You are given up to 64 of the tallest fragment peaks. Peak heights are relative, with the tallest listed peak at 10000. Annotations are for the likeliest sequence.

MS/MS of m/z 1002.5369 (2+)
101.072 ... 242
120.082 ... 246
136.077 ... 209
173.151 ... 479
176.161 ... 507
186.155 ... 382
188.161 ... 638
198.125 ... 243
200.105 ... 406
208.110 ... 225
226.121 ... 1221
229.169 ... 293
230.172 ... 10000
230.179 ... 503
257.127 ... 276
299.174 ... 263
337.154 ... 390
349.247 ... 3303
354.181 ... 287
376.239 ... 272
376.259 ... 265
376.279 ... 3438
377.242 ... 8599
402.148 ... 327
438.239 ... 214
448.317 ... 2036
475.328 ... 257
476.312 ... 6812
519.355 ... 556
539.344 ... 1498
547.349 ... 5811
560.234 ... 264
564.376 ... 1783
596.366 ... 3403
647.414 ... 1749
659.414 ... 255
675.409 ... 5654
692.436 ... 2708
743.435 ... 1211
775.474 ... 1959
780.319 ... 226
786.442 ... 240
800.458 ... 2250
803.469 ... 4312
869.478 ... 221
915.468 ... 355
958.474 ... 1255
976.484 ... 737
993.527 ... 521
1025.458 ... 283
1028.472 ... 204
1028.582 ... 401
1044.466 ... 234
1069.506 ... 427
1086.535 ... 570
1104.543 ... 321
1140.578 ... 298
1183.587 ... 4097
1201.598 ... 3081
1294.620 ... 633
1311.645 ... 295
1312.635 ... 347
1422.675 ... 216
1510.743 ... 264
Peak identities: nothing assigned
Rank 1: no reliable match

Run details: The specimen is from Desulfitobacterium hafniense DCB-2. The sample: strain: DCB-2; material: cells; extract: OFF-Gel peptide fraction; fraction: 11. Peptides were generated by digestion with trypsin. Spectra were acquired by HCD fragmentation; the instrument was Orbitrap Fusion Lumos.